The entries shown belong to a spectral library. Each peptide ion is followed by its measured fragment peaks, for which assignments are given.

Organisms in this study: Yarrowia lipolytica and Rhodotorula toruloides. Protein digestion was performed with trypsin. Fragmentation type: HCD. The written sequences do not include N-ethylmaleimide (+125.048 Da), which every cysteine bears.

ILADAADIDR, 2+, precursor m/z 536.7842
110.071 1
120.081 1
147.112 1
157.133 2 int. LA-CO
159.092 1
175.118 5 y1
178.314 3
185.128 2 int. LA
199.180 46 a2
199.196 1
227.175 29 b2
244.107 1
258.108 2 int. ADA
279.134 3
279.874 1
290.145 1 y2
298.213 3 b3
300.154 2 int. LAD
358.570 1
371.192 2 int. LADA
403.230 4 y3
413.243 2 b4
435.198 1
480.244 2 y9++
486.777 2
506.767 1
518.258 6 y4
589.293 9 y5
660.330 17 y6
715.368 2
775.357 24 y7
829.363 1 y8-NH3
846.393 100 y8
959.475 16 y9
Chance of being right: 0.99

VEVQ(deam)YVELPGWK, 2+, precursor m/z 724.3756
120.080 10
129.101 9 y1-H2O
136.075 66 imm. Y
147.112 12 y1
171.148 53
178.322 30
199.143 41
201.122 29 a2
229.117 52 b2
235.143 16
262.138 17
286.084 9
328.187 9 b3
338.078 14
411.690 11
447.686 13
457.225 9 b4
483.204 12
485.115 24
486.260 10
487.265 32 y4
489.264 14
530.172 12
531.229 10
531.731 26
566.243 9
567.298 50
597.250 14
600.346 11 y5
628.653 10
628.979 61
645.355 55
650.327 10
678.787 12
687.653 39
702.678 20
706.368 13
706.869 17
708.986 33
709.324 9
715.380 14 prec-H2O++
716.391 100
717.405 10
718.014 11
729.391 21 y6
763.880 44
764.381 75
815.461 42
820.414 16
820.922 45
828.460 22 y7
894.438 9
910.964 12
942.959 14
964.401 23
971.513 12
978.519 38
991.524 39 y8
998.624 9
1109.581 10
1120.561 37 y9
1192.484 24
1219.632 30 y10
1355.547 11
Chance of being right: 0.99

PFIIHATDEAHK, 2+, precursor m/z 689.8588
110.064 2
110.071 23 imm. H
120.081 2 imm. F
121.725 2
129.102 5 y1-H2O
130.086 2 y1-NH3
147.113 6 y1
156.076 2
174.130 2
178.312 3
178.329 4
209.103 7 int. HA
217.134 29 a2
225.593 2
232.067 2
245.129 73 b2
251.151 3 int. IH
266.161 7 y2-H2O
284.172 13 y2
355.211 10 y3
358.213 72 b3
364.234 2 int. IIH
443.303 10 a4
445.711 4 y8-H2O++
454.715 12 y8++
471.296 17 b4
484.253 15 y4
511.259 11 y9++
554.220 3
558.796 3 y10-H2O++
567.800 22 y10++
580.363 9 a5
599.281 3 y5
602.812 10
608.357 19 b5
616.809 14 b11++
625.260 11
625.814 16
641.334 16 y11++
643.263 3
654.395 2
679.395 13 b6
680.854 37 prec-H2O++
700.328 17 y6
734.326 4
753.356 8 y7-H2O
762.312 5
771.365 43 y7
780.318 5
875.387 4
890.413 16 y8-H2O
890.870 2
893.420 3
895.465 11 b8
907.423 4
908.422 100 y8
1003.492 8 y9-H2O
1021.506 53 y9
1024.507 13 b9
1095.545 31 b10
1134.588 20 y10
1232.604 6 b11
1250.618 3
1281.657 3 y11
Chance of being right: 0.99